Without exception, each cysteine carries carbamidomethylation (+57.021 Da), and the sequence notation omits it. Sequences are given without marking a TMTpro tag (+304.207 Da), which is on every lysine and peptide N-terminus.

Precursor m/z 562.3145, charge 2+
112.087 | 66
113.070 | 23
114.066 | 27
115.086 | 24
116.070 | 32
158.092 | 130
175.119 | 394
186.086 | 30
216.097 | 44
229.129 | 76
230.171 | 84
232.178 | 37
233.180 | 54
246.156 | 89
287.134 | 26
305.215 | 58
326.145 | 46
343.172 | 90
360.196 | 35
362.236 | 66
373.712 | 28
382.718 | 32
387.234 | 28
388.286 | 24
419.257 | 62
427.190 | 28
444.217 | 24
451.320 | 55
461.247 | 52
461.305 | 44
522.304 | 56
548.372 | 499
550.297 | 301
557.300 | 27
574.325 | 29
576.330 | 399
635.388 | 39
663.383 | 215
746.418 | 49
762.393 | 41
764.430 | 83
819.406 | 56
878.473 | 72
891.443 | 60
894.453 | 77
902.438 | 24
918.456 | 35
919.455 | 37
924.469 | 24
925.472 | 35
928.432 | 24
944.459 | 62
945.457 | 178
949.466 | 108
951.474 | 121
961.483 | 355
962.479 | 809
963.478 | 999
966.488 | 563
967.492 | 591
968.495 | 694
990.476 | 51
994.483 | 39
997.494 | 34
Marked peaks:
- 112.087: imm R-NH3
- 158.092: y1-NH3
- 175.119: y1
- 229.129: y2-NH3
- 246.156: y2
- 287.134: internal TNA
- 305.215: cleaved tag
- 343.172: y3-NH3
- 360.196: y3
- 362.236: b1
- 419.257: b2
- 444.217: y4-NH3
- 461.247: y4
- 522.304: a3
- 550.297: b3
- 557.300: y5-NH3
- 635.388: a4
- 663.383: b4
- 746.418: b5-H2O
- 762.393: y7
- 764.430: b5
- 878.473: b6
Candidate peptides:
1) GGMLTNAR (confidence 0.99)
Mass error: +0.4 ppm
Bonds covered: 7 of 7
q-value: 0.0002
Source protein: Small ribosomal subunit protein uS2m (MRPS2, Q9Y399)
Location: 173-180
Order taken from the database: none

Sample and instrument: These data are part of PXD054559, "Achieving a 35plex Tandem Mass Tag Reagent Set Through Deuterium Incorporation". Sample from Homo sapiens. Conditions of this sample: material: cells. Protease: trypsin. The fragmentation method was HCD.